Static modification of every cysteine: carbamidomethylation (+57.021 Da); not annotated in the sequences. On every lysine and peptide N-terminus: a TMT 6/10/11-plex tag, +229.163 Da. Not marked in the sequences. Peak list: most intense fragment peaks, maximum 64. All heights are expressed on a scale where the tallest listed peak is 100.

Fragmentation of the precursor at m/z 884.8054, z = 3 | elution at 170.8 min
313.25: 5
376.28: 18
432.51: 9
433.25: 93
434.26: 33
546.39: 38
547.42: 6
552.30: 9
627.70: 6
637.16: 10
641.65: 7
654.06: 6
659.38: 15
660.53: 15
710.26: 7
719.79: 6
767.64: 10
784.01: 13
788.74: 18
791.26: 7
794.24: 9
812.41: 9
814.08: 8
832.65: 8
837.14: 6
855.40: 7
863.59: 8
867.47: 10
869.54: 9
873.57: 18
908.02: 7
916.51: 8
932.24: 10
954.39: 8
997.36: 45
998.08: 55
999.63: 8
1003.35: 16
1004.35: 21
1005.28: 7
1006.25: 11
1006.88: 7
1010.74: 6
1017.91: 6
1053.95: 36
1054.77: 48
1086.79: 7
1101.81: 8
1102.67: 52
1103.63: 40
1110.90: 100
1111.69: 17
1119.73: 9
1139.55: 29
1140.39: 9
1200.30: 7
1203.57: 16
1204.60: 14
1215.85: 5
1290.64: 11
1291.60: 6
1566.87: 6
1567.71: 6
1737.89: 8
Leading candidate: TEDDELAVTSFEGLQELIGK (almost certain)
Mods: only the fixed ones
Calculated monoisotopic mass: 2651.3947 Da
Bonds covered: 12 of 19
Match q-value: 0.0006
From protein: RING-type domain-containing protein (PAPYR_2478, A0ABQ8UWA2)
Residues: 8-27
Stretches of unproven order: T1-A7, Q15-E16
Fragment annotation:
376.28	y1
433.25	y2
434.26	y2 M+1
546.39	y3
547.42	y3 M+1
659.38	y4
710.26	b11-H2O^2
784.01	b12^2
812.41	b13^2
916.51	y6
997.36	b16^2
1003.35	b7
1053.95	b17^2
1086.79	y8
1101.81	b18-H2O^2
1102.67	b8
1103.63	b8 M+1
1110.90	b18^2
1139.55	b19^2
1203.57	b9
1204.60	b9 M+1
1215.85	y9
1290.64	b10
1291.60	b10 M+1
1566.87	b12
1567.71	b12 M+1

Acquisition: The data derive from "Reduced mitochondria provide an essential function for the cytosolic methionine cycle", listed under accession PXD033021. Organism of origin: Paratrimastix pyriformis. Recorded for this sample: material: cells; tmt channels: differential centrifugation subcellular fractions (LOPIT). Cleavage enzyme: trypsin. Fragmentation: CID; instrument: Orbitrap Fusion. Fragment masses are of low resolution, good to about 0.5 m/z.